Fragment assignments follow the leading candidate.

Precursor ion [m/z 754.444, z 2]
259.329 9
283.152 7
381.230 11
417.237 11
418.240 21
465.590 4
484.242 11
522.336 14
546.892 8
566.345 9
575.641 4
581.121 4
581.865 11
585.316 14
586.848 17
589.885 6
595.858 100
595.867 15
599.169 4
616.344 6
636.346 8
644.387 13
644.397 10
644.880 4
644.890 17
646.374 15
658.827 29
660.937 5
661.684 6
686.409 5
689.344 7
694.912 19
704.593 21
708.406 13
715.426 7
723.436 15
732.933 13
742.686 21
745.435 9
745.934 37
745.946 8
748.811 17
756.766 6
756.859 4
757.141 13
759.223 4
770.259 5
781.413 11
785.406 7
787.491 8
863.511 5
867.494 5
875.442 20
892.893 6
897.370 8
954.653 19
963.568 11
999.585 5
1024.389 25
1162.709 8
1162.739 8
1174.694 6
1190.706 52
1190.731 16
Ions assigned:
* 417.237 = y4
* 715.426 = y7 +GIK
* 381.230 = b3 +(-17.03)-QLR
* 646.374 = b5 +KH
* 963.568 = b8 +FGI
* 1190.706 = b10 +KV
* 595.858 = b10(2+)
* 644.387 = b11(2+) +P
* 694.912 = b12(2+) +T
* 586.848 = b10-H2O(2+)
* 686.409 = b12-NH3(2+)
* 745.435 = prec-H2O(2+)
* 745.934 = prec-NH3(2+)
* 644.890 = b11(2+) M+1
Likeliest peptide: (-17.03)-QLRKHFGIKVPTT
Confidence in the match: 0.99
Lower-ranked matches: -
Elemental formula: C70H114N20O17
Cleavages seen: 8 of 12
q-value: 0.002
Protein: Mitochondrial dicarboxylate carrier (Slc25a10, Q9QZD8)
Protein positions: 275-287
Organism: Mus musculus
Observed mass: 1506.873 Da
Residues the ladder does not order: Q1-R3, K4-H5, G7-I8

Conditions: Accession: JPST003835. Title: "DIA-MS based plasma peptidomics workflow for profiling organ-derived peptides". Sample origin: Mus musculus. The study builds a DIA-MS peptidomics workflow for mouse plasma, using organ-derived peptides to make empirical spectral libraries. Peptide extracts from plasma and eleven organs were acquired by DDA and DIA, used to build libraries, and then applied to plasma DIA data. Experimental condition: material: liver; extract: endogenous peptide extract. Take into account that no protease digestion was applied to these peptides. Mass spectrometer: timsTOF HT.